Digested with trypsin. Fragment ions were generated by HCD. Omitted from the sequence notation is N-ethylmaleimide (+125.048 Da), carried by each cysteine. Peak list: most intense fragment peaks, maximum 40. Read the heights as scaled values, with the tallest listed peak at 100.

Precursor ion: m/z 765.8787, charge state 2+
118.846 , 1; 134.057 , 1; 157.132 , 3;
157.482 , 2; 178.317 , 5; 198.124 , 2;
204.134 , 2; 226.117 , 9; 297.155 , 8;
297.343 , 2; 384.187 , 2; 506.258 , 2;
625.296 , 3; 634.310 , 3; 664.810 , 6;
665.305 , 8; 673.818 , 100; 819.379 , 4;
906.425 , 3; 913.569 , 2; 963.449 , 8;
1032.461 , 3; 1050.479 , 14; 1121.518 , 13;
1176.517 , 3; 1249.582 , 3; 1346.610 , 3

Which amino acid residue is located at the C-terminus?
It is lysine (K).

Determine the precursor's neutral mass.
Evaluating 2 × (m/z − 1.00728) gives 1529.743 Da.

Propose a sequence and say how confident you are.
ALPQASGSGGAGASGSAGK 99%

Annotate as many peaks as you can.
y2+: 204.13
y6+: 506.26
y8+: 634.31
y12+: 906.43
y13+: 963.45
y14+: 1050.48
y15+: 1121.52
y16+: 1249.58
y16++: 625.30
y17++: 673.82
y14-H2O+: 1032.46
y17-H2O++: 664.81
y17-NH3++: 665.31
a2+: 157.13
internal PQ-CO: 198.12
internal PQ: 226.12
internal PQA: 297.16
internal PQAS: 384.19

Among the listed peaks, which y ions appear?
y2, y6, y8, y12, y13, y14, y15, y16 and y17.

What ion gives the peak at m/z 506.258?
m/z 506.258 represents y6+, namely the last 6 residues (SGSAGK), charge 1+.